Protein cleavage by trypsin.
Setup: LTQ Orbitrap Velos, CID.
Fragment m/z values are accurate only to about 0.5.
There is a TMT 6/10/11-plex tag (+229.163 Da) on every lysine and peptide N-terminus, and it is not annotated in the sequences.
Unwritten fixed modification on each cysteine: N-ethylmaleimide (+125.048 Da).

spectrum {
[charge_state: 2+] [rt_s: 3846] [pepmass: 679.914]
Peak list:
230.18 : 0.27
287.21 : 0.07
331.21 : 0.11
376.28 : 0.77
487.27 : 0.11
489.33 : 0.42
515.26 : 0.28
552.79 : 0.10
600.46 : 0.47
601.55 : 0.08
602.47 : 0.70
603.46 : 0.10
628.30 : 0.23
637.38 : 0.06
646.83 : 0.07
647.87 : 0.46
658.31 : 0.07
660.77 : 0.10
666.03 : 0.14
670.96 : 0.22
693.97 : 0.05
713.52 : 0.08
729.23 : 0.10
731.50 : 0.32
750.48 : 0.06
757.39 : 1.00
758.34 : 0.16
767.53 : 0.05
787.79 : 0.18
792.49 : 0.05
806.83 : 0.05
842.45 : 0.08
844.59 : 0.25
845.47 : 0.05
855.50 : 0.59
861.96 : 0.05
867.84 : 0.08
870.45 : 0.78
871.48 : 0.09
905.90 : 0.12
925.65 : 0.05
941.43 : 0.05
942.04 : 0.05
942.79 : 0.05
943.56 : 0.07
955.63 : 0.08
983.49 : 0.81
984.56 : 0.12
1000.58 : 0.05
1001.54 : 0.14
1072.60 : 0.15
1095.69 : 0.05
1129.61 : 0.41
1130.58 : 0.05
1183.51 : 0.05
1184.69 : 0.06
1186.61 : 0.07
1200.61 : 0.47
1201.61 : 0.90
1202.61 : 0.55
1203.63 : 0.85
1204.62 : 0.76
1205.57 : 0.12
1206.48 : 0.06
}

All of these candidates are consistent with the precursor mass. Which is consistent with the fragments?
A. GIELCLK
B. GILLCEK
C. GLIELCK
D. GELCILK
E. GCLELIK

Answer E: GCLELIK.

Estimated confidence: 99%
Annotation: {"b1": 287.21, "y1": 376.28, "a2": 487.27, "y2": 489.33, "b2": 515.26, "a3": 600.46, "y3": 602.47, "y3 isotope": 603.46, "b3": 628.30, "p-H2O++": 670.96, "y4-H2O": 713.52, "y4": 731.50, "b4": 757.39, "b4 isotope": 758.34, "a5": 842.45, "y5": 844.59, "y5 isotope": 845.47, "b5": 870.45, "b5 isotope": 871.48, "b6": 983.49, "b6 isotope": 984.56, "y6": 1072.60}